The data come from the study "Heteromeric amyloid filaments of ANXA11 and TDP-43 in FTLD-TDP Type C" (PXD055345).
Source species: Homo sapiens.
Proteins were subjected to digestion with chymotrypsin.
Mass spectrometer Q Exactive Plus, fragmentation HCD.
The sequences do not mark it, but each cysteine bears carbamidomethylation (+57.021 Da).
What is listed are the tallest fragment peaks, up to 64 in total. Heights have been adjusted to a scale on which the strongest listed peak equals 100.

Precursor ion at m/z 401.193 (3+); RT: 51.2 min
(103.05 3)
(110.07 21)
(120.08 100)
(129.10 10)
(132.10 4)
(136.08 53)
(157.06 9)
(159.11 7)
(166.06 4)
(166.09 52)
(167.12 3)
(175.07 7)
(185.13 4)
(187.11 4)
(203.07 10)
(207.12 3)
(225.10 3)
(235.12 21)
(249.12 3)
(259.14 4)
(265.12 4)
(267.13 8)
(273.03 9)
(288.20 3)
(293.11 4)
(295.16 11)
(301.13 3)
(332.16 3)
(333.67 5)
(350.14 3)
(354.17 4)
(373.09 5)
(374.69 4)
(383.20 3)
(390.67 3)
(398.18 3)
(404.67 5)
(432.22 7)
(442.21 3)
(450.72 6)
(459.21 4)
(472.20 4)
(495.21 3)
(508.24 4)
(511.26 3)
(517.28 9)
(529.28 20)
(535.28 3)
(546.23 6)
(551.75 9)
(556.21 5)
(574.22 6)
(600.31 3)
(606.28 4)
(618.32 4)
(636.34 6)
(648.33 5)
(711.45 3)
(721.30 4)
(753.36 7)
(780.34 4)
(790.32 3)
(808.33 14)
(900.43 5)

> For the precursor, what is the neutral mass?
1200.557 Da, from (m/z − 1.00728) × 3.

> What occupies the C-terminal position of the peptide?
L/I, that is, leucine or isoleucine.

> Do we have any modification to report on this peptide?
No, there is none to report.

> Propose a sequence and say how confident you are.
VSDFSHPHYL
Confidence in the match: 99%

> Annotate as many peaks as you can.
- Imm-F, 120.08
- Imm-Y, 136.08
- int. HP, 235.12
- Imm-H, 110.07
- y4+, 529.28
- y2+, 295.16
- int. SD, 203.07
- y9++, 551.75
- a2+, 159.11
- int. SD-CO, 175.07
- y3+, 432.22
- y6+, 753.36
- y7++, 450.72
- y7+, 900.43
- y5++, 333.67
- y1+, 132.10
- b2+, 187.11
- y8++, 508.24
- int. SHPH, 459.21
- int. PHY, 398.18
- int. HP-CO, 207.12
- y4-H2O+, 511.26
- int. SH, 225.10
- int. SDF, 350.14
- int. HY, 301.13

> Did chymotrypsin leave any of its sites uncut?
It contains 2, located after F4 and Y9.

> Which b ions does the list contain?
b2.

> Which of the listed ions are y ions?
y1, y2, y3, y4, y5, y6, y7, y8 and y9.

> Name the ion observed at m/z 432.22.
m/z 432.22 = y3+; the last 3 residues (HYL), charge 1+.